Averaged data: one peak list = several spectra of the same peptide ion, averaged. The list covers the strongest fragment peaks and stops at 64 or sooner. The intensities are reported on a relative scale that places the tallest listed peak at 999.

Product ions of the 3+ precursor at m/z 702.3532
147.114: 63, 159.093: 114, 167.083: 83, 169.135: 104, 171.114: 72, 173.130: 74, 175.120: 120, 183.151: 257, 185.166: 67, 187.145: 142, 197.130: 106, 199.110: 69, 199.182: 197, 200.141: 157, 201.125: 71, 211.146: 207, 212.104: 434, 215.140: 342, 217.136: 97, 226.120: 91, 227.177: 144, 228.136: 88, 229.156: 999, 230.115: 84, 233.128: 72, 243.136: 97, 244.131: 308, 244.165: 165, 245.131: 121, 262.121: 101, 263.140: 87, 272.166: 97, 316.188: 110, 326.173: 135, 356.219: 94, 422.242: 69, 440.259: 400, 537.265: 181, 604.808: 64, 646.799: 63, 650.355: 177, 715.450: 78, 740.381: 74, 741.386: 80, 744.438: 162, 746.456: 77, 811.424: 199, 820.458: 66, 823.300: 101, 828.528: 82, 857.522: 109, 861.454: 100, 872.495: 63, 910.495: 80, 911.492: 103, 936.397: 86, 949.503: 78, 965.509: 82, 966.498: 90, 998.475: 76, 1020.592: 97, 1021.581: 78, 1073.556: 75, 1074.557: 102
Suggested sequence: NLNDYDLAIYVANWPAPR (0.80) / NLNDYDLALYVANWPAPR (0.10)
Annotated peaks for the leading candidate: 159.093 W immonium, 175.120 y1, 200.141 a2, 228.136 b2, 272.166 y2, 326.173 y3-17, 440.259 y4, 537.265 y9(2+), 740.381 y6, 811.424 y7, 910.495 y8, 1073.556 y9

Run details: Biological source: Escherichia coli. Fragmentation: HCD.